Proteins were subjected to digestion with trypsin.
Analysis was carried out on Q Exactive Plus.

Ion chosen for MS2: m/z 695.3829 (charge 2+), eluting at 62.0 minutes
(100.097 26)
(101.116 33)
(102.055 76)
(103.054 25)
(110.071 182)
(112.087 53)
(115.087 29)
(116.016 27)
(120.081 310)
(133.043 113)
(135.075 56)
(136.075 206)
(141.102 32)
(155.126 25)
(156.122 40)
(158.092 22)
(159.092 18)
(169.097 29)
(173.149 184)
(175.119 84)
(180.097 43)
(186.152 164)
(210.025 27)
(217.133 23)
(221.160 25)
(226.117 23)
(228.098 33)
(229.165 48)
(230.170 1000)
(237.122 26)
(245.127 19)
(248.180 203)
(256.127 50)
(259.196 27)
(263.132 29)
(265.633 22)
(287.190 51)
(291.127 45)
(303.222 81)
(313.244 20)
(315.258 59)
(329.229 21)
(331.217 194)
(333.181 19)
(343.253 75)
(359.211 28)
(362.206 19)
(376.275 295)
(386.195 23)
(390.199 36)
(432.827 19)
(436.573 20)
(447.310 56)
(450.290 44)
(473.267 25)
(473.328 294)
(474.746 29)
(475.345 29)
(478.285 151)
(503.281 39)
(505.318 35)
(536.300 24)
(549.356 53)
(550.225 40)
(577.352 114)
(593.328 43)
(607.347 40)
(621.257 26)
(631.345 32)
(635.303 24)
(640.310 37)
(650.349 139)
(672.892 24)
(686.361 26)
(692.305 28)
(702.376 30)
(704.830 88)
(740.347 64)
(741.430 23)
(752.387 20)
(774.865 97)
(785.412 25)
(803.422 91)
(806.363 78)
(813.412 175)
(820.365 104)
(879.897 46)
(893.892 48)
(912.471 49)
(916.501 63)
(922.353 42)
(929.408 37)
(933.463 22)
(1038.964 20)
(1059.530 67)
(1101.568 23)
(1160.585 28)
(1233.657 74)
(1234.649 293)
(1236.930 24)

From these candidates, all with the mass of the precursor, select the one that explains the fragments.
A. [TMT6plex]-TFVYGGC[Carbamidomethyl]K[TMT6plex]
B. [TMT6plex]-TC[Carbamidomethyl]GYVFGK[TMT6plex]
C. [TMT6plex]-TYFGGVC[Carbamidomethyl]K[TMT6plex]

A

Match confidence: near certain, 99%
Peak assignments:
tag ion 230.170
immonium F 120.081
y1 376.275
immonium Y 136.075
b1 331.217
y5 813.412
b2 478.285
y4 650.349
b3 577.352
immonium C(cam) 133.043
a1 303.222
a3 549.356
y6 912.471
a2 450.290
y3 593.328
y2 536.300